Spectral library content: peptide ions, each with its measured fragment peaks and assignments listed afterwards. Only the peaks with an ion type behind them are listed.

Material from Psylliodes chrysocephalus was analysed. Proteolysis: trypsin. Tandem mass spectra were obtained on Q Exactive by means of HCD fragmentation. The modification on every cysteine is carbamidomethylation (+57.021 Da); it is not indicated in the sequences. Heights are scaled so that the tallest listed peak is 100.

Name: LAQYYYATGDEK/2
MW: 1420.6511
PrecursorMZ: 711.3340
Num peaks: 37
101.071 82 imm Q
129.102 28 y1-H2O
130.087 10 y1-NH3
136.076 66 imm Y
147.113 26 y1
157.134 66 a2
185.128 77 b2
200.103 31 int. AQ
258.144 22 y2-H2O
264.134 24 int. QY-CO
276.155 39 y2
285.192 8 a3
292.129 18 int. QY
299.139 12 int. YY-CO
313.187 97 b3
327.133 21 int. YY
363.164 13 int. AQY
391.180 9 y3
403.147 5 int. TGDE
448.201 38 y4
448.257 5 a4
455.193 8 int. QYY
476.249 15 b4
490.198 8 int. YYY
526.230 3 int. AQYY
549.252 61 y5
602.276 6 y6-H2O
610.267 69 y10-H2O(2+)
620.288 79 y6
783.353 98 y7
928.403 3 y8-H2O
946.414 99 y8
1091.457 3 y9-H2O
1109.478 100 y9
1220.515 19 y10-NH3
1237.542 16 y10
1308.582 12 y11
Conf.: 99%

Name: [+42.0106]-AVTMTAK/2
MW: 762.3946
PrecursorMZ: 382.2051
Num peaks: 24
72.081 100 imm V
74.061 6 imm T
84.081 11 imm K-NH3
86.061 9 a1
104.054 4 imm M
114.055 12 b1
129.102 22 y1-H2O
130.086 14 y1-NH3
147.113 42 y1
200.140 2 y2-H2O
201.123 8 y2-NH3
205.101 3 int. TM-CO
213.123 6 b2
218.150 9 y2
233.095 3 int. TM
316.135 2 int. TMT-H2O
316.677 3 y6-H2O(2+)
319.197 9 y3
325.683 3 y6(2+)
334.144 1 int. TMT
450.239 11 y4
533.279 2 y5-H2O
551.285 23 y5
650.354 5 y6
Conf.: 99%

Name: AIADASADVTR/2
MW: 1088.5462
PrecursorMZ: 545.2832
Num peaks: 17
86.097 33 imm L/I
141.065 2 int. AS-H2O
157.133 100 a2
159.076 4 int. AS
175.119 9 y1
185.128 54 b2
187.070 6 int. AD
201.122 5 int. VT
256.166 7 b3
258.107 5 int. ADA
371.189 5 b4
375.232 9 y3
561.298 10 y5
648.331 19 y6
719.366 21 y7
834.395 25 y8
905.431 56 y9
Conf.: 99%

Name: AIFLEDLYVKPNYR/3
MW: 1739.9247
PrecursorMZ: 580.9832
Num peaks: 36
120.081 56 imm F
136.076 21 imm Y
157.133 100 a2
175.119 7 y1
185.128 34 b2
201.123 5 int. DL-CO
215.138 5 int. LE-CO
229.117 2 int. DL
233.165 49 int. IF-CO
243.133 5 int. LE
245.077 9 int. ED
249.159 2 int. LY-CO
261.159 25 int. IF
277.153 4 int. LY
332.197 9 b3
340.150 2 int. LED-H2O
358.158 21 int. LED
390.199 2 int. FLE
392.182 4 int. DLY
470.253 7 y7(2+)
471.245 3 int. LEDL
505.225 10 int. FLED
521.221 5 int. EDLY
526.799 13 y8(2+)
549.278 45 y4
584.313 17 y9(2+)
639.824 8 y10-H2O(2+)
648.832 40 y10(2+)
677.373 33 y5
705.375 33 y11(2+)
776.441 35 y6
778.908 43 y12(2+)
939.502 29 y7
1052.596 10 y8
1167.612 9 y9
1296.660 11 y10
Conf.: 99%

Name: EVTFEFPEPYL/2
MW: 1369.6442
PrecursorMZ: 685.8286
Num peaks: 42
102.055 4 a1
120.081 23 imm F
132.102 14 y1
136.076 29 imm Y
199.107 5 int. PE-CO
201.123 30 a2
211.108 9 b2-H2O
221.128 10 int. TF-CO
227.102 30 int. PE
229.118 14 b2
231.112 3 int. TF-H2O
233.128 69 int. PY-CO
249.123 17 int. TF
261.123 60 int. PY
277.118 22 int. FE
295.165 36 y2
312.155 20 b3-H2O
324.155 10 int. PEP
330.165 10 b3
360.155 3 int. TFE-H2O
374.168 17 int. EFP
378.165 23 int. TFE
392.217 100 y3
424.185 7 int. FEF
459.222 18 b4-H2O
477.234 6 b4
487.217 6 int. PEPY
503.211 4 int. EFPE
521.256 3 y4
525.231 7 int. TFEF
578.284 3 a5
588.265 17 b5-H2O
600.297 3 y5-H2O
606.279 18 b5
618.314 12 y5
725.350 3 a6
735.335 13 b6-H2O
753.345 16 b6
765.381 12 y6
832.382 3 b7-H2O
961.435 2 b8-H2O
979.442 9 b8
Conf.: 99%